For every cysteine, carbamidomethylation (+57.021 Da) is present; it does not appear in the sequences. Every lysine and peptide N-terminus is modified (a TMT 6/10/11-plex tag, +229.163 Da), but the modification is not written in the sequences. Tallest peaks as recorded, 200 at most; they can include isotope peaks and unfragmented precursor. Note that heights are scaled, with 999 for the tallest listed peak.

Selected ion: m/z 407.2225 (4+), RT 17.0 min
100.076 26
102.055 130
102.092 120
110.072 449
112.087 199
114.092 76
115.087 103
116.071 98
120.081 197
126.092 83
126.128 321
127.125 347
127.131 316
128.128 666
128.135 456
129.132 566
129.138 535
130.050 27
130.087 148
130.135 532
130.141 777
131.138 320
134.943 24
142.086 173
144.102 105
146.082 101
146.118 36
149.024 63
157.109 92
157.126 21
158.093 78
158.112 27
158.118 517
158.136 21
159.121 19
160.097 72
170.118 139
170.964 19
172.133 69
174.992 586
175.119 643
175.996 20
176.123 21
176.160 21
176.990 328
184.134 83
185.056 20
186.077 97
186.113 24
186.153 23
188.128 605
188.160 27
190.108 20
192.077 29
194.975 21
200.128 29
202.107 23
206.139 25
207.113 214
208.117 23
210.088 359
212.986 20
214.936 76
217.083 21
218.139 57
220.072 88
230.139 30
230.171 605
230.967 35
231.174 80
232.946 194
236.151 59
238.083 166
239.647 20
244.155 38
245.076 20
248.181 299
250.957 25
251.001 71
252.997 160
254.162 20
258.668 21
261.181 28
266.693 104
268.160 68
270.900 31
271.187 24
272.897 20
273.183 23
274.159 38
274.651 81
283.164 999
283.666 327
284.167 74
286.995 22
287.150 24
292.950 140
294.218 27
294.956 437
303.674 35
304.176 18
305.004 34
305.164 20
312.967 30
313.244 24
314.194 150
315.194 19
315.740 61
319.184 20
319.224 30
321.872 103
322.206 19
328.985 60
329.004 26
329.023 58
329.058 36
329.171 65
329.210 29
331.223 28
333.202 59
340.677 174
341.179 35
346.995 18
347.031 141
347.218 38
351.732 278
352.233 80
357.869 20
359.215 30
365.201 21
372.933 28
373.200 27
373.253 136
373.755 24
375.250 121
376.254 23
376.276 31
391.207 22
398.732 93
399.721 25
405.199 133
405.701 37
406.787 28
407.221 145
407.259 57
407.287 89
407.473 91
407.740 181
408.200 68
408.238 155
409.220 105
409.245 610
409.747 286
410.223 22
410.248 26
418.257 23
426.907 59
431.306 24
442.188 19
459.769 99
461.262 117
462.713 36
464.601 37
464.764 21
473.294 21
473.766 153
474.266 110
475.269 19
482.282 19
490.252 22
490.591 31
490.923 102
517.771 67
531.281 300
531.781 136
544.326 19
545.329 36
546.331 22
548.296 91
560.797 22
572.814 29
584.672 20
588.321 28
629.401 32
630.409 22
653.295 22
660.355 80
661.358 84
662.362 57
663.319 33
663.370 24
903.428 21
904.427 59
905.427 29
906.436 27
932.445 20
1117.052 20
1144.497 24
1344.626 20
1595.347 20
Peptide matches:
1. KDDEDSFRR - very high, 99%
Mods: only the fixed ones | Chemical formula: C63[13C]8H114N18[15N]2O23 | Bonds covered: 8 of 8 | From protein: 5'-3' exoribonuclease 2 (Xrn2, Q9DBR1) | Residues: 408-416 | Organism: Mus musculus | Observed mass: 1624.861 Da | Order not shown by the fragments: none
Assignments: 102.055 = immonium E, 112.087 = immonium R-NH3, 120.081 = immonium F, 126.128 = reporter ion, 127.125 = reporter ion, 127.131 = reporter ion, 128.128 = reporter ion, 128.135 = reporter ion, 129.132 = reporter ion, 129.138 = reporter ion, 130.135 = reporter ion, 130.141 = reporter ion, 131.138 = reporter ion, 157.109 = y1-H2O, 158.093 = y1-NH3, 158.112 = y1-H2O iso1, 175.119 = y1, 176.123 = y1 iso1, 230.171 = intact tag, 231.174 = intact tag iso1, 239.647 = y3 2+, 274.159 = y4-H2O 2+, 274.651 = y4-NH3 2+, 283.164 = y4 2+, 283.666 = y4 2+ iso1, 284.167 = y4 2+ iso2, 294.218 = b1 2+, 314.194 = y2-NH3, 315.194 = y2-NH3 iso1, 331.223 = y2, 340.677 = y5 2+, 341.179 = y5 2+ iso1, 351.732 = b2 2+, 352.233 = b2 2+ iso1, 373.200 = internal SFR-H2O, 391.207 = internal SFR, 405.199 = y6 2+, 405.701 = y6 2+ iso1, 407.221 = parent 4+, 407.473 = parent 4+ iso1, 409.245 = b3 2+, 409.747 = b3 2+ iso1, 410.248 = b3 2+ iso2, 461.262 = y3-NH3, 462.713 = y7 2+, 464.764 = b4-H2O 2+, 473.766 = b4 2+, 474.266 = b4 2+ iso1, 531.281 = b5 2+, 531.781 = b5 2+ iso1, 548.296 = y4-NH3, 663.319 = y5-NH3

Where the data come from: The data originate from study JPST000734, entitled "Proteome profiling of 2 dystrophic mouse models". The analysed material came from Mus musculus. Sample details: strain: C57BL/6 background; material: tibialis anterior muscle; health: mixed: healthy and Duchenne muscular dystrophy models; time: 16 weeks of age; multiplexed genotypes: wild type, mdx, mdx52 (3 mice each); fraction: IEF fraction 63. Digestion enzyme: trypsin. MS2 spectra: HCD, acquired on Q Exactive.